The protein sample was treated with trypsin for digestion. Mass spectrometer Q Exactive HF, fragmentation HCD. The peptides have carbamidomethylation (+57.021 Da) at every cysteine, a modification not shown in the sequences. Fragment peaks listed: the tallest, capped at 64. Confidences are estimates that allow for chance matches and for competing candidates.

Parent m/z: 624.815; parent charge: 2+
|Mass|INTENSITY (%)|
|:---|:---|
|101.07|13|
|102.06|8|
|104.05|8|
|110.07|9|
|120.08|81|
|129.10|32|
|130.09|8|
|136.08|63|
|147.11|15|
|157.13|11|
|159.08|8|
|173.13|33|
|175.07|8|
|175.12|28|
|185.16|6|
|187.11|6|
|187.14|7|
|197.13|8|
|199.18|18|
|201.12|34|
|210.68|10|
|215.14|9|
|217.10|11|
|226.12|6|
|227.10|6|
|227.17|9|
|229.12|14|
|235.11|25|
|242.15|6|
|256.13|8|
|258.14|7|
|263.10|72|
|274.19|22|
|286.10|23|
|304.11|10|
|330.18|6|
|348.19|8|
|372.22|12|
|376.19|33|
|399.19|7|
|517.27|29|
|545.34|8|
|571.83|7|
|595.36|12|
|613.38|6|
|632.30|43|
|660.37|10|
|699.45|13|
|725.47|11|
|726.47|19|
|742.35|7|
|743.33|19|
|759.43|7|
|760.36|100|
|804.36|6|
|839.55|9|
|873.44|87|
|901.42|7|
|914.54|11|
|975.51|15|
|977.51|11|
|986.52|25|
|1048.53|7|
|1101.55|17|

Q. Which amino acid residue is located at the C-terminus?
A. Residue: arginine (R).

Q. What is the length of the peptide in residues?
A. Residue count: 10.

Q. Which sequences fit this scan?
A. FDILQDNEVR
Match probability: 99%

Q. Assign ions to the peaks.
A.
* 175.12 = y(1)+
* 274.19 = y(2)+
* 517.27 = y(4)+
* 632.30 = y(5)+
* 760.36 = y(6)+
* 873.44 = y(7)+
* 986.52 = y(8)+
* 1101.55 = y(9)+
* 263.10 = b(2)+
* 376.19 = b(3)+
* 742.35 = y(6)-H2O+
* 743.33 = y(6)-NH3+
* 235.11 = a(2)+
* 348.19 = a(3)+
* 199.18 = IL-CO internal
* 201.12 = DI-CO internal
* 227.17 = IL internal
* 229.12 = DI internal
* 242.15 = LQ internal
* 101.07 = immonium Q
* 102.06 = immonium E
* 120.08 = immonium F

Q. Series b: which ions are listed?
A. b2 and b3.